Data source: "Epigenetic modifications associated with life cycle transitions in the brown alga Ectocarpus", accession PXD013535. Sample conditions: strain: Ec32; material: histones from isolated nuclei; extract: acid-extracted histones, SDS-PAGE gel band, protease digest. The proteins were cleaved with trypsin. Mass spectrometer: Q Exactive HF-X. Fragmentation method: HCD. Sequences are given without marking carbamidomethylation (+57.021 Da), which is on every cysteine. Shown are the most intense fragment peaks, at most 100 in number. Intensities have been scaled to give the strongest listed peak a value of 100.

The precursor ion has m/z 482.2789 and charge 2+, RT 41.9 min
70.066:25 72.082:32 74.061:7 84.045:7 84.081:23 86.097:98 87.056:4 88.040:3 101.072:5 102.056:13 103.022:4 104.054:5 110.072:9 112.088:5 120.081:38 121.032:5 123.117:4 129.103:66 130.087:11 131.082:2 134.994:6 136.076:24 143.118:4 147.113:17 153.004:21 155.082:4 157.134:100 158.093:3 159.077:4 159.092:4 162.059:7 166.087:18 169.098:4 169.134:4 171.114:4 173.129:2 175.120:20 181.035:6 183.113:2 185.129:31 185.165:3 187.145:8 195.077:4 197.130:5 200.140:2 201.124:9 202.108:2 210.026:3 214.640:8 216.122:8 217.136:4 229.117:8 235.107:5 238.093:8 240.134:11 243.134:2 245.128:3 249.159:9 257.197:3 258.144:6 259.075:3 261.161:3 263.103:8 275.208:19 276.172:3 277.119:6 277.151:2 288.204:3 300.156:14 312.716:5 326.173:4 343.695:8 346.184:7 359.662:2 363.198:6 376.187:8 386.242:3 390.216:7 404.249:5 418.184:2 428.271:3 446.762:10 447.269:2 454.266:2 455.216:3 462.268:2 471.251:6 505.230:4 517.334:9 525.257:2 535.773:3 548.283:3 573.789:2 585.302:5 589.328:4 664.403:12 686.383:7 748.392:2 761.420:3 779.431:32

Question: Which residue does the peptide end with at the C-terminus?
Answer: It is lysine (K).

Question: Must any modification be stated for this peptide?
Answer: The answer is no.

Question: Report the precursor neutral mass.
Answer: 962.543 Da, found by subtracting 1.00728 from the m/z and multiplying the difference by 2.

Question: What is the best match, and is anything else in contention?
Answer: ALDFLEKK
Probability: 0.99
Other candidates: n/a

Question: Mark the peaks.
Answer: 157.134 a2; 86.097 immonium L/I; 129.103 y1-H2O; 120.081 immonium F; 779.431 y6; 185.129 b2; 84.081 immonium K-NH3; 275.208 y2; 147.113 y1; 300.156 b3; 102.056 immonium E; 664.403 y5; 130.087 y1-NH3; 240.134 internal EK-H2O; 446.762 y7(2+); 517.334 y4; 201.124 internal LD-CO; 263.103 internal DF; 376.187 internal LDF; 229.117 internal LD; 84.045 immonium E-H2O; 390.216 y6(2+); 258.144 internal EK; 235.107 internal DF-CO; 404.249 y3; 505.230 internal DFLE; 761.420 y6-H2O; 386.242 y3-H2O; 88.040 immonium D; 257.197 y2-H2O; 261.161 internal FL; 243.134 internal LE

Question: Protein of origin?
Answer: UDP-glucose 4-epimerase (Esi_0132_0038, D8LEL5), residues 189 to 196.

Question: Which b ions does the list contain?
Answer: b2 and b3.

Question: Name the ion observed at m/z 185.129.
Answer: That peak, m/z 185.129, is b2: the first 2 residues (AL), charge 1+.

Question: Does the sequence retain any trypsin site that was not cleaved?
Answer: 1 missed, following K7.